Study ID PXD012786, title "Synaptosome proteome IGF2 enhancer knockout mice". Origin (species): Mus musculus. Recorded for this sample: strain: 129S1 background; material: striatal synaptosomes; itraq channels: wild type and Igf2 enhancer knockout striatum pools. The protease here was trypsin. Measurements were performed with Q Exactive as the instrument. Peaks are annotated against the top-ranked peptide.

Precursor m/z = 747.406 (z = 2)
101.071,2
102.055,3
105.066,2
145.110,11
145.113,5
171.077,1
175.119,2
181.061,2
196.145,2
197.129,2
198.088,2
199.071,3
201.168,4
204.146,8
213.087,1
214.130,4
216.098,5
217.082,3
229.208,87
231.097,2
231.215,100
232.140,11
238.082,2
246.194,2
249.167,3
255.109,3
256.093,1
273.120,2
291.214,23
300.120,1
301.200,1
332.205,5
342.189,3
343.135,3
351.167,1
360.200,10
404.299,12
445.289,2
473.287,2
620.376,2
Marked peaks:
- 291.21: y1
- 404.30: y2
- 620.38: y4
- 232.14: b1
- 360.20: b2
- 473.29: b3
- 342.19: b2-H2O
- 204.15: a1
- 332.21: a2
- 445.29: a3
- 255.11: int. GNT-H2O
- 273.12: int. GNT
- 101.07: Q immonium
- 102.06: E immonium
- 145.11: tag ion
Sequence: [+144.1021]-SQIGNTESELK[+144.1021]
Confidence in the match: firm, 99%
Molecular formula: C57[13C]6H108N16[15N]2O23
Monoisotopic mass: 1492.7977 Da
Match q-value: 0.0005
Protein match: Ganglioside-induced differentiation-associated protein 1 (Gdap1, O88741)
Protein positions: 162-172
Order not fixed by the main ion series: G4-E7, S8-E9